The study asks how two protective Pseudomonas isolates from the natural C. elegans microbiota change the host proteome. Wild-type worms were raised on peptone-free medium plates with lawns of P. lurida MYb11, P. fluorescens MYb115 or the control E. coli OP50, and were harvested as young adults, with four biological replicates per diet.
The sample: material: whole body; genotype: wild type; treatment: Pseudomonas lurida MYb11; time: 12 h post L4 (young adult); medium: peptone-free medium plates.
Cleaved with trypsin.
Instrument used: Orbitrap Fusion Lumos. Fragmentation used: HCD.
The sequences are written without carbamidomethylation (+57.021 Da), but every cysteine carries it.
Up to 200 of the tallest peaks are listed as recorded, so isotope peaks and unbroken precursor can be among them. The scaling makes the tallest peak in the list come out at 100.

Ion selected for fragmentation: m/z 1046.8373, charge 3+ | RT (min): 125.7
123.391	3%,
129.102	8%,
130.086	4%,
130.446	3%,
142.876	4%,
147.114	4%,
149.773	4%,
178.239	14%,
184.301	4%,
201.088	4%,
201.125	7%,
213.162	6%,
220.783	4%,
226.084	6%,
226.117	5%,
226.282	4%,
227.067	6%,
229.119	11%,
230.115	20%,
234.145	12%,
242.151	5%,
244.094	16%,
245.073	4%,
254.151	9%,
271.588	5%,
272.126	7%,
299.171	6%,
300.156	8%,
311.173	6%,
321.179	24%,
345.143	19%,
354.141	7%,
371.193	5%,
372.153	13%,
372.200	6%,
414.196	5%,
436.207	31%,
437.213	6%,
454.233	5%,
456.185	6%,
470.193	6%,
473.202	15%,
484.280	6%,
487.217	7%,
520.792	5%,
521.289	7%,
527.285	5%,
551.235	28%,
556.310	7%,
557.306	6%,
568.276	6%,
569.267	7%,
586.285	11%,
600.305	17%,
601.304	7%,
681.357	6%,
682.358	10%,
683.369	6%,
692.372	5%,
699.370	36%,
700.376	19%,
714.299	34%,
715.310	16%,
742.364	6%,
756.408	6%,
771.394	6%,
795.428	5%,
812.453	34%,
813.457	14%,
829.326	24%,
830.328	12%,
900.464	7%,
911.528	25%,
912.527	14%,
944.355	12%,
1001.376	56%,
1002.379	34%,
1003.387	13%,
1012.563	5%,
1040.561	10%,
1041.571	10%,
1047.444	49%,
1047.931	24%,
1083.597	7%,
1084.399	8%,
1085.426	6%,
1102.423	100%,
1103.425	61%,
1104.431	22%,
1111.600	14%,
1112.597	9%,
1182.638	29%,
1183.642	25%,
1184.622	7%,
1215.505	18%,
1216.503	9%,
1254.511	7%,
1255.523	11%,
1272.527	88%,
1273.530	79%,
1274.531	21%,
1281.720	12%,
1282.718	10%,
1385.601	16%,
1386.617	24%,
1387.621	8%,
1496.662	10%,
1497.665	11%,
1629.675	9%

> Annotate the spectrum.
{"147.114": "y_1", "234.145": "y_2", "321.179": "y_3", "436.207": "y_4", "551.235": "y_5", "714.299": "y_6", "829.326": "y_7", "944.355": "y_8", "1001.376": "y_9", "1102.423": "y_10", "1215.505": "y_11", "1272.527": "y_12", "1385.601": "y_13", "229.119": "b_2", "600.305": "b_5", "699.370": "b_6", "812.453": "b_7", "911.528": "b_8", "1040.561": "b_9", "520.792": "b_9++", "1111.600": "b_10", "556.310": "b_10++", "1182.638": "b_11", "1281.720": "b_12", "129.102": "y_1-H2O", "130.086": "y_1-NH3", "1084.399": "y_10-H2O", "1254.511": "y_12-H2O", "1496.662": "y_14-NH3", "681.357": "b_6-H2O", "795.428": "b_7-NH3", "201.125": "a_2", "201.088": "internal EA", "213.162": "internal VI", "226.084": "internal EN-H2O", "230.115": "internal TQ", "242.151": "internal QL", "244.094": "internal EN", "272.126": "internal EAA", "299.171": "internal QLG", "300.156": "internal VEA", "345.143": "internal TQD", "371.193": "internal VEAA", "372.153": "internal QDQ", "473.202": "internal TQDQ", "487.217": "internal DENK", "437.213": "y_4 M+1", "521.289": "b_9++ M+1", "601.304": "b_5 M+1", "700.376": "b_6 M+1", "813.457": "b_7 M+1", "830.328": "y_7 M+1", "912.527": "b_8 M+1", "1002.379": "y_9 M+1", "1003.387": "y_9 M+2", "1041.571": "b_9 M+1", "1103.425": "y_10 M+1", "1104.431": "y_10 M+2", "1112.597": "b_10 M+1", "1183.642": "b_11 M+1", "1216.503": "y_11 M+1", "1255.523": "y_12-H2O M+1", "1273.530": "y_12 M+1", "1274.531": "y_12 M+2", "1282.718": "b_12 M+1", "1497.665": "y_14-NH3 M+1"}

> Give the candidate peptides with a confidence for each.
IDENKVIVEAAVTQDQLGITGDDYDDSSK
Chance of being right: 0.99
Close rivals: none

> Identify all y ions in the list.
y1, y2, y3, y4, y5, y6, y7, y8, y9, y10, y11, y12 and y13.

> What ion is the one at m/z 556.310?
You are looking at b_10++ at m/z 556.310, which corresponds to the first 10 residues (IDENKVIVEA), charge 2+.

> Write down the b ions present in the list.
b2, b5, b6, b7, b8, b9, b10, b11 and b12.

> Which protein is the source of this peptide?
Actin-depolymerizing factor 1, isoforms a/b (F53E2.2, Q07750), residues 32 to 60.